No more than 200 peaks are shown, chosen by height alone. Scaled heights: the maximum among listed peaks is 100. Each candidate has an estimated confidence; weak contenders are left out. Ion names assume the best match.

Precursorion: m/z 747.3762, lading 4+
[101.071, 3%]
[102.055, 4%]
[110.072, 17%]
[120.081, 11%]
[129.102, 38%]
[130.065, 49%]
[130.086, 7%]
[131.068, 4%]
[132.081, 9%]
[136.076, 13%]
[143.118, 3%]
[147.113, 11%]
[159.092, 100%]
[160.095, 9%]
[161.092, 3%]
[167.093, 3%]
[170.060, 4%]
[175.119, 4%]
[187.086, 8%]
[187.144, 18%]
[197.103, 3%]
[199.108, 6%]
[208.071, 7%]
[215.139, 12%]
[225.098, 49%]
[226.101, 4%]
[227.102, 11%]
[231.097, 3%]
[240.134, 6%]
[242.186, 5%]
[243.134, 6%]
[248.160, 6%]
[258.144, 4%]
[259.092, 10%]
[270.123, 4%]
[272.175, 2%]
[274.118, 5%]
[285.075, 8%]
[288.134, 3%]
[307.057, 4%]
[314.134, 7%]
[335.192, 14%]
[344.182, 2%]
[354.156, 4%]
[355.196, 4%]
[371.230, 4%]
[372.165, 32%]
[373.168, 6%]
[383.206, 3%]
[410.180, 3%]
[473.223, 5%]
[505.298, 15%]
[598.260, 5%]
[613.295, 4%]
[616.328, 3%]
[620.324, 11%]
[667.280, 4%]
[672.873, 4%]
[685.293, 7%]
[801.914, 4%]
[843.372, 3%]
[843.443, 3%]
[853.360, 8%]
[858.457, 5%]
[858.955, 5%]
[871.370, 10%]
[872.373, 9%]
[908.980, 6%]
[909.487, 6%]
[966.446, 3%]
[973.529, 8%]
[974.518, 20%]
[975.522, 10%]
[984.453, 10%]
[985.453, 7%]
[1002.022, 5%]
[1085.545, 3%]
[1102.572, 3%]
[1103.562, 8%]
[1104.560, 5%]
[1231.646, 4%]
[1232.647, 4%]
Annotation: 102.055 [Imm-E], 110.072 [Imm-H], 120.081 [Imm-F], 129.102 [y1-H2O], 130.086 [y1-NH3], 147.113 [y1], 159.092 [y3-H2O++], 187.144 [internal-TI-CO], 197.103 [a2], 199.108 [internal-PE-CO], 215.139 [internal-TI], 225.098 [b2], 226.101 [b2 isotope], 227.102 [internal-PE], 231.097 [internal-EE-CO], 240.134 [internal-KE-H2O], 242.186 [internal-LK], 243.134 [internal-IE], 248.160 [y2], 258.144 [internal-KE], 259.092 [internal-EE], 270.123 [internal-WT-H2O], 274.118 [internal-SW], 288.134 [internal-WT], 314.134 [internal-PES], 335.192 [y3], 344.182 [internal-TIE], 354.156 [b3-H2O], 355.196 [internal-KEP], 371.230 [internal-ELK], 372.165 [b3], 373.168 [internal-EKN[Deamidated]], 473.223 [internal-TIEE], 505.298 [y5], 598.260 [b5], 613.295 [internal-PESWL], 616.328 [y11++], 620.324 [y6], 667.280 [b6-H2O], 672.873 [y12++], 685.293 [b6], 801.914 [y14++], 843.372 [a7], 853.360 [b7-H2O], 858.457 [y15++], 858.955 [y15++ isotope], 871.370 [b7], 872.373 [b7 isotope], 908.980 [y16++], 909.487 [y16++ isotope], 966.446 [b8-H2O], 974.518 [y9], 975.522 [y9 isotope], 984.453 [b8], 985.453 [b8 isotope], 1002.022 [y17++], 1085.545 [y10-H2O], 1103.562 [y10], 1104.560 [y10 isotope], 1231.646 [y11], 1232.647 [y11 isotope]
Ranking: {"SHFPESWLWTIEELKEPEKN[Deamidated]GISTK": 0.99}
Modified residues: deamidation on N20
Elemental formula: C137H204N32O43
Monoisotopic mass: 2985.4760 Da
Precursor mass error: -0.1 ppm
Share of listed intensity explained: 80%
Cleavages seen: 18 of 24
Protein match: Complement C3 (C3, P01026)
Position in protein: 765-789
Protein's organism: Rattus norvegicus
Order not shown by the fragments: S1-H2, P4-E5, P17-K19, G21-I22

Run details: Biological source: Rattus norvegicus. Sample conditions: method: nanoLC-MS/MS, data-dependent acquisition, label-free. Protein cleavage by trypsin.